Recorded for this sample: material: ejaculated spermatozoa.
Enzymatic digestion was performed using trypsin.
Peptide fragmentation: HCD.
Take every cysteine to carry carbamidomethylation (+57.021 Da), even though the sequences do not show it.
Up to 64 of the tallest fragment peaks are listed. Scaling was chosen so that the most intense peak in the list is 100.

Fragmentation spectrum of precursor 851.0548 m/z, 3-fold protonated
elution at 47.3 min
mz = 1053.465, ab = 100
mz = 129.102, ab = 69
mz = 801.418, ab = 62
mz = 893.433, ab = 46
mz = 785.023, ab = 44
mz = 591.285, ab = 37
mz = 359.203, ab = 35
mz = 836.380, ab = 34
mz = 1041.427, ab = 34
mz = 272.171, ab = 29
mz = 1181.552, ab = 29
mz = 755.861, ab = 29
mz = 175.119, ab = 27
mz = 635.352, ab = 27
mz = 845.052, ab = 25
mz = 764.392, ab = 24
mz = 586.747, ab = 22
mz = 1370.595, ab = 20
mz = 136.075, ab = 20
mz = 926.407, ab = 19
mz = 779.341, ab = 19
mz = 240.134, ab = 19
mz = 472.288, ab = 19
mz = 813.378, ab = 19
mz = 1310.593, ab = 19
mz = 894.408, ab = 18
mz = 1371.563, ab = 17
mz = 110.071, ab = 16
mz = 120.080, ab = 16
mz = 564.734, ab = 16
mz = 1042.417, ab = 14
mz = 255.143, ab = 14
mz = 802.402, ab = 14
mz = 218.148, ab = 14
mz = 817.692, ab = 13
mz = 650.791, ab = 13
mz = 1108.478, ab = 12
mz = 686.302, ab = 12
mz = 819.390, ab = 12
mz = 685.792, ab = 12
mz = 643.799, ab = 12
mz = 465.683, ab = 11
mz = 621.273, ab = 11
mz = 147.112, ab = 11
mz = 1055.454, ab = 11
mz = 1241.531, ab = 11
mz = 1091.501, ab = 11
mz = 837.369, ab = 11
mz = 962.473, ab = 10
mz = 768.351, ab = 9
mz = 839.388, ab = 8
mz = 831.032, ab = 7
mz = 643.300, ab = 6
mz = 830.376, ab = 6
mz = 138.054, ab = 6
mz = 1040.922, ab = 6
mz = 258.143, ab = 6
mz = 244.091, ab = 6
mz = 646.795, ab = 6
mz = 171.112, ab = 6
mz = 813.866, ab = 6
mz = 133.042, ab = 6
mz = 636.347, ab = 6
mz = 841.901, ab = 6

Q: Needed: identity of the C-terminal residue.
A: Arginine [R].

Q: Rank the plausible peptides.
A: TPHGRDFDDSLEKCEEYLSPR
Probability correct: 0.99

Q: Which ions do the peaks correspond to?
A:
175.119 → y1
272.171 → y2
359.203 → y3
472.288 → y4
635.352 → y5
764.392 → y6
893.433 → y7
1053.465 → y8
1181.552 → y9
591.285 → y9²⁺
1310.593 → y10
755.861 → y12²⁺
813.378 → y13²⁺
1108.478 → y18²⁺
785.023 → y19³⁺
926.407 → b8
1041.427 → b9
564.734 → b10²⁺
1241.531 → b11
621.273 → b11²⁺
1370.595 → b12
685.792 → b12²⁺
255.143 → y2-NH3
646.795 → y10-H2O²⁺
171.112 → a2
845.052 → p-H2O³⁺
240.134 → EK-H2O internal
258.143 → EK internal
110.071 → H immonium
120.080 → F immonium
133.042 → C(cam) immonium
136.075 → Y immonium